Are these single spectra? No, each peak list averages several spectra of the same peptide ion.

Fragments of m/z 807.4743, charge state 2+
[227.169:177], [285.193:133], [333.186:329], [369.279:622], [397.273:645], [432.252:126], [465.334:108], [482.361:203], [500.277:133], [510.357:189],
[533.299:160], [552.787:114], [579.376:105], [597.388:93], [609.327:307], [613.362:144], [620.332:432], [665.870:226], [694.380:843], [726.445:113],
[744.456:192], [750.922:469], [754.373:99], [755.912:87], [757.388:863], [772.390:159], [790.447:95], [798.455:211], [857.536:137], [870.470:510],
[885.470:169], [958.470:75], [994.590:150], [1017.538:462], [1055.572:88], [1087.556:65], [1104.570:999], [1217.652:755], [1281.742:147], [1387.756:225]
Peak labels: 333.186 [y2 +WK], 432.252 [y3 +V], 533.299 [y4 +T], 620.332 [y5 +S], 757.388 [y6 +H], 870.470 [y7 +I], 1017.538 [y8 +F], 1104.570 [y9 +S], 552.787 [y9^2], 1217.652 [y10 +L], 609.327 [y10^2], 665.870 [y11^2 +I], 1387.756 [y12 +G], 694.380 [y12^2], 750.922 [y13^2 +L], 227.169 [b2 +LL], 397.273 [b4 +GI], 510.357 [b5 +L], 597.388 [b6 +S], 744.456 [b7 +F], 857.536 [b8 +I], 994.590 [b9 +H], 1281.742 [b12 +STV], 579.376 [b6-H2O], 726.445 [b7-H2O], 369.279 [a4], 482.361 [a5], 798.455 [prec-H2O^2]
Sequences that fit: {"LLGILSFIHSTVWK": 0.99}
Modified residues: none
Chemical formula: C79H124N18O18
Share of listed intensity explained: 88%

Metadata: This sample is of Zea mays origin. The peptide ions were fragmented by CID.